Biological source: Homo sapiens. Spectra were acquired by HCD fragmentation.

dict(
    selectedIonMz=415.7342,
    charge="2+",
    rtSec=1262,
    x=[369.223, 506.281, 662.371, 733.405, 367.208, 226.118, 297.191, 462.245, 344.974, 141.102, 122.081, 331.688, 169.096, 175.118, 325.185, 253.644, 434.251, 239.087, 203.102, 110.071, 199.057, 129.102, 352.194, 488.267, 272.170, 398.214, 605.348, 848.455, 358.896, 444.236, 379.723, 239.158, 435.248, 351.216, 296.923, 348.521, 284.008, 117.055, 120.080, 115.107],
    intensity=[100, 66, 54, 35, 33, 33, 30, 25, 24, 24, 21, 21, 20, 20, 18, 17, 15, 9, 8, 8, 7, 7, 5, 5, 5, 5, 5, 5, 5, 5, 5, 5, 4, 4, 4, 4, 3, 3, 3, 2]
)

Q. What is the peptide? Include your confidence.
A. PAGVHPPR - near certain

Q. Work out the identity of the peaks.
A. 369.22 = y3; 506.28 = y4; 662.37 = y6; 733.41 = y7; 367.21 = y7(2+); 226.12 = b3; 297.19 = a4; 462.25 = b5; 141.10 = a2; 331.69 = y6(2+); 169.10 = b2; 175.12 = y1; 325.19 = b4; 253.64 = y4(2+); 434.25 = a5; 110.07 = immonium H; 352.19 = y3-17; 488.27 = y4-18; 272.17 = y2; 605.35 = y5; 444.24 = b5-18

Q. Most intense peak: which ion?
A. The ion y3 gives the peak at m/z 369.223; it corresponds to the last 3 residues (PPR), charge 1+.

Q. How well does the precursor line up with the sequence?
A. We calculate m/z 415.7352, so the error is -2.4 ppm.